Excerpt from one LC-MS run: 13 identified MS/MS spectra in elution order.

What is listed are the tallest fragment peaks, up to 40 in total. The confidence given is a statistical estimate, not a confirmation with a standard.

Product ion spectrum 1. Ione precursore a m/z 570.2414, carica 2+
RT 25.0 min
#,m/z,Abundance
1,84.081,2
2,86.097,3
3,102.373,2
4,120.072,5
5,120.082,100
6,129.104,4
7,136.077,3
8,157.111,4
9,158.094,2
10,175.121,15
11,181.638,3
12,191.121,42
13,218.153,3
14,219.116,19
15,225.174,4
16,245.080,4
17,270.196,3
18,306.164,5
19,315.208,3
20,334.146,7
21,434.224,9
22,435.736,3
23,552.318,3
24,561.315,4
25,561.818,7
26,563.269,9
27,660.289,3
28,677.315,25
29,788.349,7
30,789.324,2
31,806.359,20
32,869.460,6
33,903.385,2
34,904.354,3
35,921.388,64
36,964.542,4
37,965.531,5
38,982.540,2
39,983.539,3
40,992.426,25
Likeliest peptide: FADENEQMR
P(correct): 0.99
Modifications: none
Calculated monoisotopic mass: 1138.4713 Da
Identified fragments: 120.08 is immonium F | 921.39 is y7 | 191.12 is a2 | 992.43 is y8 | 677.32 is y5 | 806.36 is y6 | 219.12 is b2 | 175.12 is y1 | 434.22 is y3 | 563.27 is y4 | 334.15 is b3 | 788.35 is y6-H2O | 306.16 is y2 | 157.11 is y1-H2O | 245.08 is int DE | 904.35 is y7-NH3 | 660.29 is y5-NH3 | 903.39 is y7-H2O | 158.09 is y1-NH3

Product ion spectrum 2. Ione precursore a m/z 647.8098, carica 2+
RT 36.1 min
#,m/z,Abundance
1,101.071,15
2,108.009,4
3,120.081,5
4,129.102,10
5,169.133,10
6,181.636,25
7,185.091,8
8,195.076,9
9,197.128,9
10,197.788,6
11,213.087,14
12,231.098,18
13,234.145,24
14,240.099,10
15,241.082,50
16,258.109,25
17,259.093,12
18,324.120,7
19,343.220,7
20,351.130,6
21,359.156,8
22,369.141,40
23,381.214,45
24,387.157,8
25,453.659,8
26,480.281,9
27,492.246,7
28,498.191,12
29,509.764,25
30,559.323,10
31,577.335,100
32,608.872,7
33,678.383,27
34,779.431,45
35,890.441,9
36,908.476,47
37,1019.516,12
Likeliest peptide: EEQETTPVFSK
P(correct): 0.99
Modifications: none
Calculated monoisotopic mass: 1293.6089 Da
Identified fragments: 577.34 is y5 | 241.08 is b2-H2O | 908.48 is y8 | 381.21 is y3 | 779.43 is y7 | 369.14 is b3-H2O | 678.38 is y6 | 258.11 is int EQ | 509.76 is y9-H2O(2+) | 234.15 is y2 | 231.10 is a2 | 101.07 is immonium Q | 259.09 is b2 | 559.32 is y5-H2O | 169.13 is int PV-CO | 240.10 is int EQ-H2O | 129.10 is y1-H2O | 480.28 is y4 | 197.13 is int PV | 359.16 is a3 | 120.08 is immonium F

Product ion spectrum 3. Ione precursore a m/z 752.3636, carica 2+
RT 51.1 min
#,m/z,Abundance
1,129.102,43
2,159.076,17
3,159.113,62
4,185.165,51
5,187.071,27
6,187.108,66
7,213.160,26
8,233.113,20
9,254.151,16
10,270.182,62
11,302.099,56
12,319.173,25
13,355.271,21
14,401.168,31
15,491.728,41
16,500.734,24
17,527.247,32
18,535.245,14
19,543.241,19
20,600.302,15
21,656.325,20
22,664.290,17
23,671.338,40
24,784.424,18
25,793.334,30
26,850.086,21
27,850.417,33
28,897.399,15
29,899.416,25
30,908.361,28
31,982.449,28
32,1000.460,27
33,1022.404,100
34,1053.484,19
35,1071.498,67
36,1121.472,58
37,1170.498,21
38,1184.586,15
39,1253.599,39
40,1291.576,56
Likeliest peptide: LVGLVNDEETDSGR
P(correct): 0.99
Modifications: none
Calculated monoisotopic mass: 1502.7213 Da
Identified fragments: 1022.40 is y9 | 270.18 is b3 | 1121.47 is y10 | 1291.58 is y12 | 185.17 is a2 | 793.33 is y7 | 908.36 is y8 | 213.16 is b2 | 319.17 is y3 | 664.29 is y6 | 535.25 is y5

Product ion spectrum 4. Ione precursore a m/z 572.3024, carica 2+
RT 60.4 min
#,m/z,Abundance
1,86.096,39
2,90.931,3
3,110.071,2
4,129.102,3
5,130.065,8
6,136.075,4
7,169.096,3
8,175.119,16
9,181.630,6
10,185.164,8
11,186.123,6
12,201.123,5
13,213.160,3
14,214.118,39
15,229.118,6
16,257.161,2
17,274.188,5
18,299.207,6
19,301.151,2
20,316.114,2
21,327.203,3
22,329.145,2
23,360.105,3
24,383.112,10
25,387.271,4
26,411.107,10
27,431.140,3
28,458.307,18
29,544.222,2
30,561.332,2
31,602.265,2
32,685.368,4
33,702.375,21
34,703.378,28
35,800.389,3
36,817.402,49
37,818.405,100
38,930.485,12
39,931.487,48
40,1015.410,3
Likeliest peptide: GGVIDEDALVR
P(correct): 0.99
Modifications: none
Calculated monoisotopic mass: 1142.5932 Da
Identified fragments: 817.40 is y7 | 214.12 is b3 | 86.10 is immonium L/I | 702.38 is y6 | 458.31 is y4 | 175.12 is y1 | 930.49 is y8 | 185.16 is int VI-CO | 186.12 is a3 | 229.12 is int ID | 299.21 is a4 | 201.12 is int ID-CO | 274.19 is y2 | 387.27 is y3 | 431.14 is int DEDA | 213.16 is int VI | 327.20 is b4 | 360.11 is int DED | 316.11 is int EDA | 257.16 is y2-NH3

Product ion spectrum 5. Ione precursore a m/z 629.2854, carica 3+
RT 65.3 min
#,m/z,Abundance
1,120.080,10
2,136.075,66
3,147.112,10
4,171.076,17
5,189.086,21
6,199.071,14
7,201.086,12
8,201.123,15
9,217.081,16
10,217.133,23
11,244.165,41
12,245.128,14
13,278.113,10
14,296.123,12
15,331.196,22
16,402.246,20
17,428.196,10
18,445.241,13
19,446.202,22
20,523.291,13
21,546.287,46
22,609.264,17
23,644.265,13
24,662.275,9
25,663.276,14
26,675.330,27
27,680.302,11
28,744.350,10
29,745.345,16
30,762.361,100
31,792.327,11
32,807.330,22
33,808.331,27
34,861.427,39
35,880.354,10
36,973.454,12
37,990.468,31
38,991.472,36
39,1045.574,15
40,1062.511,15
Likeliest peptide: ESPFSNYAEVSETNSPK
P(correct): 0.99
Modifications: none
Calculated monoisotopic mass: 1884.8378 Da
Identified fragments: 762.36 is y7 | 136.08 is immonium Y | 546.29 is y5 | 244.17 is y2 | 861.43 is y8 | 991.47 is y9 isotope | 990.47 is y9 | 675.33 is y6 | 217.13 is int PF-CO | 446.20 is int PFSN | 331.20 is y3 | 807.33 is b7-H2O | 189.09 is a2 | 609.26 is int PFSNY | 217.08 is b2 | 245.13 is int PF | 199.07 is b2-H2O | 445.24 is y4 | 644.27 is b6-H2O | 201.09 is int AE | 296.12 is b3-H2O | 680.30 is int PFSNYA | 120.08 is immonium F | 744.35 is y7-H2O | 278.11 is int NY | 147.11 is y1 | 662.28 is b6

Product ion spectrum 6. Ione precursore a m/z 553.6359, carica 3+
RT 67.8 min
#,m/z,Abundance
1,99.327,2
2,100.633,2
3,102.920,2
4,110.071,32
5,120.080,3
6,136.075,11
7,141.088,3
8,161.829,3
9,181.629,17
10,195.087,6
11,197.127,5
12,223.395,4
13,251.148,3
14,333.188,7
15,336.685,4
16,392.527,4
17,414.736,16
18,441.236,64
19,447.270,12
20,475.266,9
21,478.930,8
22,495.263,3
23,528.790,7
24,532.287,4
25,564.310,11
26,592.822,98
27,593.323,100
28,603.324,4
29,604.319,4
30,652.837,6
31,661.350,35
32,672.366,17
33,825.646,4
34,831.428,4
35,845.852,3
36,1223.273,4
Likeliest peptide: [Gln->pyro-Glu]-QIIHGALDRPLETGR
P(correct): 0.99
Modifications: cyclisation to pyroglutamate on the N-terminus
Calculated monoisotopic mass: 1657.8900 Da
Identified fragments: 593.32 is y11(2+) isotope | 592.82 is y11(2+) | 441.24 is y12(3+) | 661.35 is y12(2+) | 110.07 is immonium H | 672.37 is y6 | 414.74 is y7(2+) | 447.27 is a4 | 564.31 is y10(2+) | 475.27 is b4 | 478.93 is y13(3+) | 528.79 is y9(2+) | 333.19 is y3 | 195.09 is int HG | 652.84 is y12-NH3(2+) | 197.13 is a2 | 336.69 is y6(2+) | 532.29 is b5 | 831.43 is b8 | 603.32 is b6 | 251.15 is int IH

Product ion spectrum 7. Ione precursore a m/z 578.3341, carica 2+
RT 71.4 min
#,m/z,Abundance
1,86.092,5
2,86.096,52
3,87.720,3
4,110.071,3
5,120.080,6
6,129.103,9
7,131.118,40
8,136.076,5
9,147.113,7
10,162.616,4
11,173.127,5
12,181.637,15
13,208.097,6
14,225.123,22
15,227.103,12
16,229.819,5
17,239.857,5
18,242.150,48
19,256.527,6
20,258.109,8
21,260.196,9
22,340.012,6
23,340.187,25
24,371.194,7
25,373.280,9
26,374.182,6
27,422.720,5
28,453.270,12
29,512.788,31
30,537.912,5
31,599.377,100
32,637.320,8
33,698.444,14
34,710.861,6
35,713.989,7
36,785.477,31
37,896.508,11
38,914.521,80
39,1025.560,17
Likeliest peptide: LQESVPELLK
P(correct): 0.99
Modifications: none
Calculated monoisotopic mass: 1154.6547 Da
Identified fragments: 599.38 is y5 | 914.52 is y8 | 86.10 is immonium L/I | 242.15 is b2 | 512.79 is y9-H2O(2+) | 785.48 is y7 | 340.19 is int PEL | 225.12 is b2-NH3 | 1025.56 is y9-NH3 | 698.44 is y6 | 453.27 is int PELL | 227.10 is int PE | 896.51 is y8-H2O | 373.28 is y3 | 129.10 is y1-H2O | 260.20 is y2 | 258.11 is int QE | 637.32 is b6-NH3 | 371.19 is b3 | 147.11 is y1

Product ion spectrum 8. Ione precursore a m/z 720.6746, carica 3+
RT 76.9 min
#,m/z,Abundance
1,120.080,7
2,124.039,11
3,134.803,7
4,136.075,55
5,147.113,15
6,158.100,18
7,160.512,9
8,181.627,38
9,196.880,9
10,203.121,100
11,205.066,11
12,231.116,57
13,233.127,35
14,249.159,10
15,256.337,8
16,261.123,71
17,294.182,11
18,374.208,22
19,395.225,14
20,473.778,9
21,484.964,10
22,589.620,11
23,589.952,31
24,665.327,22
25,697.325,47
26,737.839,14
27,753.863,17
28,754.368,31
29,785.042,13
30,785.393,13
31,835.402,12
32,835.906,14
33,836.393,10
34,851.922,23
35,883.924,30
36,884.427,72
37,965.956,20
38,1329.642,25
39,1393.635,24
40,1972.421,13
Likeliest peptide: MVYPYLPEEM[Oxidation]RNPETFK
P(correct): 0.99
Modifications: oxidation on M10
Calculated monoisotopic mass: 2159.0067 Da
Identified fragments: 203.12 is a2 | 261.12 is int YP | 231.12 is b2 | 136.08 is immonium Y | 697.33 is y11(2+) | 233.13 is int YP-CO | 754.37 is y12(2+) isotope | 883.92 is y14(2+) | 1329.64 is y11-CH4SO | 1393.64 is y11 | 851.92 is y14-CH4SO(2+) | 665.33 is y11-CH4SO(2+) | 374.21 is int PYL | 753.86 is y12(2+) | 147.11 is y1 | 835.91 is y13(2+) isotope | 395.23 is y3 | 835.40 is y13(2+) | 294.18 is y2 | 589.62 is y14(3+) | 120.08 is immonium F

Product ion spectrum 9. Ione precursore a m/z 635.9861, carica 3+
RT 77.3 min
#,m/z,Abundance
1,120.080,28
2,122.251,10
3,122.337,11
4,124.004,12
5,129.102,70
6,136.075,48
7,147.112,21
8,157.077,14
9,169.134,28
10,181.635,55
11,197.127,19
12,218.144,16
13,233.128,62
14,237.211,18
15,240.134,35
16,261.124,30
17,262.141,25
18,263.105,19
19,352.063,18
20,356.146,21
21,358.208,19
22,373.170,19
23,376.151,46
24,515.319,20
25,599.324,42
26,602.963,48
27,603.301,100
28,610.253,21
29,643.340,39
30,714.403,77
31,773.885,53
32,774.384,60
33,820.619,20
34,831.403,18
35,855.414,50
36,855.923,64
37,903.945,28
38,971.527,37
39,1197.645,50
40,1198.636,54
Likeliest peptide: VPYDFSPEEKPLLEDK
P(correct): 0.99
Modifications: none
Calculated monoisotopic mass: 1904.9408 Da
Identified fragments: 603.30 is y15(3+) isotope | 714.40 is y6 | 129.10 is y1-H2O | 774.38 is y13(2+) isotope | 773.89 is y13(2+) | 855.41 is y14(2+) | 1197.65 is y10 | 602.96 is y15(3+) | 136.08 is immonium Y | 376.15 is int PYD | 599.32 is y10(2+) | 971.53 is y8 | 169.13 is a2 | 903.95 is y15(2+) | 120.08 is immonium F | 262.14 is y2 | 356.15 is int PEE | 147.11 is y1 | 610.25 is int PYDFS | 373.17 is y3-H2O | 197.13 is b2

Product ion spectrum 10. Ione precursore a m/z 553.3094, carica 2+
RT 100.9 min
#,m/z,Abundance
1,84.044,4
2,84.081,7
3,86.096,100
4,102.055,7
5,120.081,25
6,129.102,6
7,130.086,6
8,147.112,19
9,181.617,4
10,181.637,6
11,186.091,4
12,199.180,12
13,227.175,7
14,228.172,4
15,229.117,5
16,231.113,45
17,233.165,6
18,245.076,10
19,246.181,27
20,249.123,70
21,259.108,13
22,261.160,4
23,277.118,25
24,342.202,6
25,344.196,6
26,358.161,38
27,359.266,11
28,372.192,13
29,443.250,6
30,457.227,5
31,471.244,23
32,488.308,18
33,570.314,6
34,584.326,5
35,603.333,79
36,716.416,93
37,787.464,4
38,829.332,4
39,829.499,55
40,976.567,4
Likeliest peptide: EFLLDEIVK
P(correct): 0.99
Modifications: none
Calculated monoisotopic mass: 1104.6067 Da
Identified fragments: 86.10 is immonium L/I | 716.42 is y6 | 603.33 is y5 | 249.12 is a2 | 829.50 is y7 | 358.16 is int LDE | 246.18 is y2 | 120.08 is immonium F | 277.12 is b2 | 471.24 is int LLDE | 147.11 is y1 | 488.31 is y4 | 372.19 is b3-H2O | 259.11 is b2-H2O | 199.18 is int LL-CO | 359.27 is y3 | 245.08 is int DE | 102.06 is a1 | 84.08 is immonium K-NH3 | 227.18 is int LL | 233.17 is int FL-CO | 342.20 is int LLD | 130.09 is y1-NH3 | 129.10 is y1-H2O | 457.23 is int DEIV | 229.12 is int LD | 84.04 is immonium E-H2O | 261.16 is int FL | 976.57 is y8 | 228.17 is y2-H2O

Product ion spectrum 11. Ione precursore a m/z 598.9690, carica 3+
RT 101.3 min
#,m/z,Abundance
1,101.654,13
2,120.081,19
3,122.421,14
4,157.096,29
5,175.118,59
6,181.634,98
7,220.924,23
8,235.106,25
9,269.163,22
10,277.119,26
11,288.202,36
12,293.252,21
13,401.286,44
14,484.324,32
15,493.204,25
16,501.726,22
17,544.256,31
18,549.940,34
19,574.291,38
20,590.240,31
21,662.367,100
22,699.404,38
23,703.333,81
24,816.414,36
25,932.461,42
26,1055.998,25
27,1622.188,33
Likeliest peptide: LPSFEELDTTNM[Oxidation]LLR
P(correct): 0.99
Modifications: oxidation on M12
Calculated monoisotopic mass: 1793.8870 Da
Identified fragments: 662.37 is y5 | 703.33 is b6 | 175.12 is y1 | 401.29 is y3 | 574.29 is b5 | 288.20 is y2 | 816.41 is b7 | 484.32 is y4-CH4SO | 277.12 is int FE | 235.11 is int SF | 120.08 is immonium F

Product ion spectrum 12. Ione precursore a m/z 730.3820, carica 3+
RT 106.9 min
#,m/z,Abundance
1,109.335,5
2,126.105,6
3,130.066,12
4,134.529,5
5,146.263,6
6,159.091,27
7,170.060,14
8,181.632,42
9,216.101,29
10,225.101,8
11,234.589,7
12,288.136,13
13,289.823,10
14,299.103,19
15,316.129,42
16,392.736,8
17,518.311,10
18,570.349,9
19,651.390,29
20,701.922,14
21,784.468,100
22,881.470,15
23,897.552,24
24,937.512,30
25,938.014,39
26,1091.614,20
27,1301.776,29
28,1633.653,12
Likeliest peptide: WELNDETPLGHLPLTNALR
P(correct): 0.90
Modifications: none
Calculated monoisotopic mass: 2188.1277 Da
Identified fragments: 784.47 is y7 | 316.13 is b2 | 938.01 is y17(2+) isotope | 937.51 is y17(2+) | 651.39 is y12(2+) | 1301.78 is y12 | 159.09 is immonium W | 897.55 is y8 | 701.92 is y13(2+) | 288.14 is a2 | 518.31 is int PLGHL | 392.74 is y7(2+)

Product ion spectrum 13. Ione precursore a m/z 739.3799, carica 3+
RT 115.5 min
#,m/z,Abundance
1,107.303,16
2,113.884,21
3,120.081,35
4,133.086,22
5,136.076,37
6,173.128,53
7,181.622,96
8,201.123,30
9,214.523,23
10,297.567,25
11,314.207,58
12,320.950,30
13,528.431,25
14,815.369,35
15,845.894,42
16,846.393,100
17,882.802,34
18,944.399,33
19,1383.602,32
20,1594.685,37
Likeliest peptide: SLLVLPPIFYEENESFYR
P(correct): 0.90
Modifications: none
Calculated monoisotopic mass: 2215.1201 Da
Identified fragments: 314.21 is b3 | 173.13 is a2 | 845.89 is y13(2+) | 136.08 is immonium Y | 120.08 is immonium F | 815.37 is y6 | 944.40 is y7 | 1383.60 is y10 | 201.12 is b2

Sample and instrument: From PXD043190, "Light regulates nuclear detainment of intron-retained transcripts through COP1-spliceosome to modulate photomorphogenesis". Origin (species): Arabidopsis thaliana. The sample was digested using trypsin. Run on Orbitrap Fusion, fragmented with HCD.